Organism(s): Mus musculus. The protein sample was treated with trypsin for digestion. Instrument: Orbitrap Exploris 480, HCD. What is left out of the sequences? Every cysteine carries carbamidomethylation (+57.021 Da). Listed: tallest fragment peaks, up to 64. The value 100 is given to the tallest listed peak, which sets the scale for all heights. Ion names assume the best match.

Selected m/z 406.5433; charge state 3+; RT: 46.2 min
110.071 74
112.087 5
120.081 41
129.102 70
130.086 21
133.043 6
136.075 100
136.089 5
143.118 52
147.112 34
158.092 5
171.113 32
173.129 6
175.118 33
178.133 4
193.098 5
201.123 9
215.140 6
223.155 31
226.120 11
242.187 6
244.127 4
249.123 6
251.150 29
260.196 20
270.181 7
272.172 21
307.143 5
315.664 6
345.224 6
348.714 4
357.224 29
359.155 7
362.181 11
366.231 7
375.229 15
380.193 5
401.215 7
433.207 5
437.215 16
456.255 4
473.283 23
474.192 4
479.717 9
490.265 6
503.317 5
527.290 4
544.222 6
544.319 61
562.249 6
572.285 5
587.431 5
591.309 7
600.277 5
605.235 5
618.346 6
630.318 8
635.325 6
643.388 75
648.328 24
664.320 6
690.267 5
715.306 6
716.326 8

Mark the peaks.
147.112 [y1 +K], 260.196 [y2 +L], 503.317 [y4 +KD], 618.346 [y5 +D], 251.150 [b2 +HL], 380.193 [b3 +E], 437.215 [b4 +G], 600.277 [b5 +Y], 715.306 [b6 +D], 479.717 [b8^2+ +KD], 129.102 [y1-H2O], 130.086 [y1-NH3], 242.187 [y2-H2O], 362.181 [b3-H2O], 223.155 [a2], 572.285 [a5], 359.155 [int DKD], 110.071 [immonium H], 136.075 [immonium Y]

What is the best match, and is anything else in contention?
{"HLEGYDKDLK": "99%"}